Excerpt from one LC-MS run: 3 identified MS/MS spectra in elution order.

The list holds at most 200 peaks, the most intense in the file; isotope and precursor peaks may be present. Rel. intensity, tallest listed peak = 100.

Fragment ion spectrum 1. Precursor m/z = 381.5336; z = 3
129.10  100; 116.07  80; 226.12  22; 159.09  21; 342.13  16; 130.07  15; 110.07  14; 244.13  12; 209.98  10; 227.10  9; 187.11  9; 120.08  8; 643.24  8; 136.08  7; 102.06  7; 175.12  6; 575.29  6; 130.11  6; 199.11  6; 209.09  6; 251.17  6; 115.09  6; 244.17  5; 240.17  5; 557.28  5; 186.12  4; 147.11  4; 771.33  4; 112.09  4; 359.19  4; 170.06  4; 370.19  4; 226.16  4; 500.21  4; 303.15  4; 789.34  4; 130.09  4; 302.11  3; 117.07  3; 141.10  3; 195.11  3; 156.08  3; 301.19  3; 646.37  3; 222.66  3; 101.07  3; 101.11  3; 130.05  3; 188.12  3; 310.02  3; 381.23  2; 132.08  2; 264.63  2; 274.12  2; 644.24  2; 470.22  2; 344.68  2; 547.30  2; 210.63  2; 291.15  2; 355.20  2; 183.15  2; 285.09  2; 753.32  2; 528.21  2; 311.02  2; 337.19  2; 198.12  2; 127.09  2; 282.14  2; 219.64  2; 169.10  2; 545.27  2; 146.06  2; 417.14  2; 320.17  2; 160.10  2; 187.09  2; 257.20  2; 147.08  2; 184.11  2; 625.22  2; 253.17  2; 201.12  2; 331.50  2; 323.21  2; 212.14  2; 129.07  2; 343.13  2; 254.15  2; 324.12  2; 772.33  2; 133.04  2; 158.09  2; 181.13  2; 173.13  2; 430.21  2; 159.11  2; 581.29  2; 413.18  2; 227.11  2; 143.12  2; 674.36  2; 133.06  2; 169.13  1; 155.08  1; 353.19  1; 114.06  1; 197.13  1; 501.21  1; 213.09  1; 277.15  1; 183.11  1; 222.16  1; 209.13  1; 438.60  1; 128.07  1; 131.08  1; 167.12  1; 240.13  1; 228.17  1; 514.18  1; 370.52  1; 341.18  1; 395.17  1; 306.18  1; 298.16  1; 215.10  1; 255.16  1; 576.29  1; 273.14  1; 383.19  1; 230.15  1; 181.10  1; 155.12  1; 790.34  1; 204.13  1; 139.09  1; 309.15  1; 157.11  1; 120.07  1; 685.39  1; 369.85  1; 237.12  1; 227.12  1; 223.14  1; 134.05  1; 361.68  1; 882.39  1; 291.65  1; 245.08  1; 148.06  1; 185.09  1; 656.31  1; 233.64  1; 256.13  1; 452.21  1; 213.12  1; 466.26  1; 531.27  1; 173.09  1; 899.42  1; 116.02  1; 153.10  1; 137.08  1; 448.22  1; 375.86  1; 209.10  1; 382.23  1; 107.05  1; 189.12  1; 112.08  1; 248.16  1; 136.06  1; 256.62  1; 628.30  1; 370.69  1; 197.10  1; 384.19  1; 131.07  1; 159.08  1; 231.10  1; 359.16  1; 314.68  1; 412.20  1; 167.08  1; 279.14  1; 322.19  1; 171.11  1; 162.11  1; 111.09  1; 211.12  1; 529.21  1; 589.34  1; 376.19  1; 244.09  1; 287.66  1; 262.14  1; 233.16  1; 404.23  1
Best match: KKPEDWDKP
ID confidence: high
Other possibilities: nothing close
PTMs: none
Theoretical neutral mass: 1141.5768 Da
Precursor mass error: +1.9 ppm
Order taken from the database: E4-D5
Fragment assignments:
  101.11 a1
  102.06 immonium E
  116.07 y1
  117.07 y1 isotope
  129.10 b2^2+
  159.09 immonium W
  160.10 immonium W isotope
  199.11 int(PE-CO)
  209.09 int(PE-H2O)
  226.16 y2-H2O
  227.10 int(PE)
  233.64 b4-NH3^2+
  240.17 b2-NH3
  244.13 int(DK)
  244.17 y2
  245.08 int(ED)
  257.20 b2
  264.63 y4-NH3^2+
  273.14 y4^2+
  274.12 int(DW-CO)
  291.15 b5-NH3^2+
  291.65 b5-NH3^2+ isotope
  302.11 int(DW)
  324.12 int(PED-H2O)
  337.19 int(KPE-H2O)
  341.18 y3-H2O
  342.13 int(PED)
  343.13 int(PED) isotope
  355.20 int(KPE)
  359.19 y3
  375.86 precursor-NH3^3+
  376.19 precursor-NH3^3+ isotope
  384.19 b6-NH3^2+
  417.14 int(DWD)
  430.21 int(WDK)
  466.26 b4-NH3
  470.22 int(KPED)
  528.21 int(PEDW)
  529.21 int(PEDW) isotope
  545.27 y4
  581.29 b5-NH3
  643.24 int(PEDWD)
  644.24 int(PEDWD) isotope
  771.33 y6-H2O
  772.33 y6-H2O isotope
  789.34 y6
  790.34 y6 isotope
  882.39 b7-NH3
  899.42 b7

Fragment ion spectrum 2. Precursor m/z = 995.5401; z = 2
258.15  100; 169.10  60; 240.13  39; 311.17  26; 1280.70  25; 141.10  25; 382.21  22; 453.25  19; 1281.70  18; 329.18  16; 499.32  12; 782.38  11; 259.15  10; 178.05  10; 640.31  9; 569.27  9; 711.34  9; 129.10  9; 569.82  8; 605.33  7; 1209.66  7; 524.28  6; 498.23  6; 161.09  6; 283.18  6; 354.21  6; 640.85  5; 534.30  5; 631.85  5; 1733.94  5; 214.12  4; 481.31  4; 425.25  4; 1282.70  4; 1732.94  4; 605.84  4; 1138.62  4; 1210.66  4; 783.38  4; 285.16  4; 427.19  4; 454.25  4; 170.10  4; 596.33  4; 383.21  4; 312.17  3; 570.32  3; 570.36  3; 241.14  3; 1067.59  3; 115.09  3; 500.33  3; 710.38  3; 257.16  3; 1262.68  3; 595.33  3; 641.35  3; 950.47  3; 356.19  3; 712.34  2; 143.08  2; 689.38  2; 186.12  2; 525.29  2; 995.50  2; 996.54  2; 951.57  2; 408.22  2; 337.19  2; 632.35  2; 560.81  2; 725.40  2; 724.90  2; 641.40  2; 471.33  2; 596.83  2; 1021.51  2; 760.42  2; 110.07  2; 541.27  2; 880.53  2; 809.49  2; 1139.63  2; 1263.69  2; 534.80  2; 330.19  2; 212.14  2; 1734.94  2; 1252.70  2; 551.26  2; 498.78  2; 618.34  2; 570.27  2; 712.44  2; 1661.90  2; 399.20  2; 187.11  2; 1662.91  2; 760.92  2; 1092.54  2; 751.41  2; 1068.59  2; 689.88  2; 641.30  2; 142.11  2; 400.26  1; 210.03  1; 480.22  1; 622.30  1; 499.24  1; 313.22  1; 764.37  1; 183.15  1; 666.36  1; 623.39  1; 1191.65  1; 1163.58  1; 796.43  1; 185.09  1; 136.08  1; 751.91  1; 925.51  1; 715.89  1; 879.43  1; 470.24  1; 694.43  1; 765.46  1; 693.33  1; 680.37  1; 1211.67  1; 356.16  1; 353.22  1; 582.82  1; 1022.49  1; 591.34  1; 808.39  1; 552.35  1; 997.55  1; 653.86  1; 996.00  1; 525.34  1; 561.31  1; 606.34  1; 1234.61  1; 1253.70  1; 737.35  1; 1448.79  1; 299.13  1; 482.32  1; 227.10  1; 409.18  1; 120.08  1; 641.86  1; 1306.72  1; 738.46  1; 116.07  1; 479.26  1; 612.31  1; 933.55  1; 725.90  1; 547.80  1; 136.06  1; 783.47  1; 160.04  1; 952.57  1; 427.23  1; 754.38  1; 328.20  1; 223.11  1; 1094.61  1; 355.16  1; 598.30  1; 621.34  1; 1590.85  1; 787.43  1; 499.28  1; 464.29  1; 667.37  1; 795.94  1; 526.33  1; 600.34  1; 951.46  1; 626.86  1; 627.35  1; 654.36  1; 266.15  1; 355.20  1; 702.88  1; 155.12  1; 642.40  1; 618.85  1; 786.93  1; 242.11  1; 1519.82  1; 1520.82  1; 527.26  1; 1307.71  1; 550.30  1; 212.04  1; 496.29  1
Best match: KLASVPSGGGAAAAAAPAAAAAPAA
ID confidence: high
Other possibilities: nothing close
PTMs: none
Theoretical neutral mass: 1989.0643 Da
Precursor mass error: +0.7 ppm
Order taken from the database: K1-A3, P6-A11
Fragment assignments:
  143.08 y2-H2O
  161.09 y2
  214.12 int(AAA)
  240.13 y3-H2O
  241.14 y3-H2O isotope
  242.11 int(PSG)
  258.15 y3
  259.15 y3 isotope
  285.16 int(AAAA)
  299.13 int(PSGG)
  311.17 y4-H2O
  312.17 y4-H2O isotope
  313.22 b3
  329.18 y4
  330.19 y4 isotope
  355.20 int(ASVP)
  356.16 int(PSGGG)
  382.21 int(PAAAA)
  383.21 int(PAAAA) isotope
  400.26 b4
  427.19 int(PSGGGA)
  453.25 int(PAAAAA)
  454.25 int(PAAAAA) isotope
  471.33 a5
  481.31 b5-H2O
  482.32 b5-H2O isotope
  498.78 b12^2+
  499.28 b12^2+ isotope
  499.32 b5
  500.33 b5 isotope
  534.30 b13^2+
  534.80 b13^2+ isotope
  560.81 b14-H2O^2+
  561.31 b14-H2O^2+ isotope
  569.82 b14^2+
  570.32 b14^2+ isotope
  596.33 b15-H2O^2+
  596.83 b15-H2O^2+ isotope
  605.33 b15^2+
  605.84 b15^2+ isotope
  606.34 b15^2+ 2nd isotope
  631.85 b16-H2O^2+
  632.35 b16-H2O^2+ isotope
  640.85 b16^2+
  641.35 b16^2+ isotope
  641.86 b16^2+ 2nd isotope
  680.37 b17-H2O^2+
  689.38 b17^2+
  689.88 b17^2+ isotope
  710.38 y9
  715.89 b18-H2O^2+
  724.90 b18^2+
  725.40 b18^2+ isotope
  725.90 b18^2+ 2nd isotope
  751.41 b19-H2O^2+
  751.91 b19-H2O^2+ isotope
  760.42 b19^2+
  760.92 b19^2+ isotope
  786.93 b20-H2O^2+
  787.43 b20-H2O^2+ isotope
  795.94 b20^2+
  796.43 b20^2+ isotope
  925.51 b11
  1067.59 b13
  1068.59 b13 isotope
  1138.62 b14
  1139.63 b14 isotope
  1191.65 b15-H2O
  1209.66 b15
  1210.66 b15 isotope
  1211.67 b15 2nd isotope
  1252.70 a16
  1253.70 a16 isotope
  1262.68 b16-H2O
  1263.69 b16-H2O isotope
  1280.70 b16
  1281.70 b16 isotope
  1282.70 b16 2nd isotope
  1448.79 b18
  1519.82 b19
  1520.82 b19 isotope
  1590.85 b20
  1661.90 b21
  1662.91 b21 isotope
  1732.94 b22
  1733.94 b22 isotope
  1734.94 b22 2nd isotope

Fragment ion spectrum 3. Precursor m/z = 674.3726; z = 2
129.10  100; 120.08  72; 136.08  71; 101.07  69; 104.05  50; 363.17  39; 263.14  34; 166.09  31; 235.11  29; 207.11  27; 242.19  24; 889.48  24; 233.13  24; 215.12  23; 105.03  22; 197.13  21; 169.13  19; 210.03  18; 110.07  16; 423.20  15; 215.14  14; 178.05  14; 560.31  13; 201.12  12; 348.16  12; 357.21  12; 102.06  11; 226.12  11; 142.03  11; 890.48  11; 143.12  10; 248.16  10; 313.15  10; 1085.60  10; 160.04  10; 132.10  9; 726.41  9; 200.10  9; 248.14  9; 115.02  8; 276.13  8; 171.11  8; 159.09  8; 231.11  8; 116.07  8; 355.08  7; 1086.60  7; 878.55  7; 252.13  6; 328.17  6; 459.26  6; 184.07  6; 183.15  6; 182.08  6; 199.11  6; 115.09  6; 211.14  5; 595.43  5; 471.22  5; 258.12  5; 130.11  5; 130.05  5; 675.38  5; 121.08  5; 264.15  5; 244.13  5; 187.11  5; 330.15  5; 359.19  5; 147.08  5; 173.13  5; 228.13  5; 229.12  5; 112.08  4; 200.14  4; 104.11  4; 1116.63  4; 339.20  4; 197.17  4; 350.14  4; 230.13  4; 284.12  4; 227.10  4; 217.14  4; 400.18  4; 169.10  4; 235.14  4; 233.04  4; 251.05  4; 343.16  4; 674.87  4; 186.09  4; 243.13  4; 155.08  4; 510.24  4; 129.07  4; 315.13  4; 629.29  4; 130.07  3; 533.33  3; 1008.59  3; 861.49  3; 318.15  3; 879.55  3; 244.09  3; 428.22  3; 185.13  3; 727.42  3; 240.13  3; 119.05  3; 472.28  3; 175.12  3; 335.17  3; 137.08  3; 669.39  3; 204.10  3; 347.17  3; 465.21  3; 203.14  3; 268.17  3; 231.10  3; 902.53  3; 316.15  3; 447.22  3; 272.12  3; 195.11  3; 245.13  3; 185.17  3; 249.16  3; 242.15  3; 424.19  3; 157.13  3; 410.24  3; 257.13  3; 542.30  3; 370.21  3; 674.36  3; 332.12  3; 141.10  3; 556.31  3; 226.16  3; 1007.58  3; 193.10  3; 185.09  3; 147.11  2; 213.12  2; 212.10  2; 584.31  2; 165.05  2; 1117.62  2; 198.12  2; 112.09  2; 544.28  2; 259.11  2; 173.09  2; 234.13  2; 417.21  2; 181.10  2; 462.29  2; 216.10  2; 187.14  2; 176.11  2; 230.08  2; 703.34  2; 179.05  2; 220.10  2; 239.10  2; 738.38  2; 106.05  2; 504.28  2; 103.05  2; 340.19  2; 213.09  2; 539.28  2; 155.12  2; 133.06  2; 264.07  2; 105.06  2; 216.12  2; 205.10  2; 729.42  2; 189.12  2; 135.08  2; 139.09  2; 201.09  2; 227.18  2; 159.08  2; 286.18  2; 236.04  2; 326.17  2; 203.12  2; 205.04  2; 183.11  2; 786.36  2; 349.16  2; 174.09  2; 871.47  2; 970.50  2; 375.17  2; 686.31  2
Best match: KIANEIGYPVMI
ID confidence: fairly high
Other possibilities: nothing close
PTMs: none
Theoretical neutral mass: 1346.7268 Da
Precursor mass error: +2.8 ppm
Order taken from the database: K1-I2, A3-E5, P9-V10
Fragment assignments:
  102.06 immonium E
  104.05 immonium M
  105.06 immonium M isotope
  132.10 y1
  136.08 immonium Y
  137.08 immonium Y isotope
  242.19 b2
  263.14 y2
  264.15 y2 isotope
  410.24 b4-NH3
  459.26 y4
  539.28 b5-NH3
  556.31 b5
  669.39 b6
  726.41 b7
  727.42 b7 isotope
  871.47 b8-H2O
  889.48 b8
  890.48 b8 isotope
  1085.60 b10
  1086.60 b10 isotope

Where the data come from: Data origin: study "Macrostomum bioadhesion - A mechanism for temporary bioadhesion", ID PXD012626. The biological material was derived from Macrostomum lignano. Experimental condition: strain: DV1; material: tail tissue; extract: deglycosylated. Protein cleavage by Lys-N. The instrument was Q Exactive, and the fragmentation method was HCD.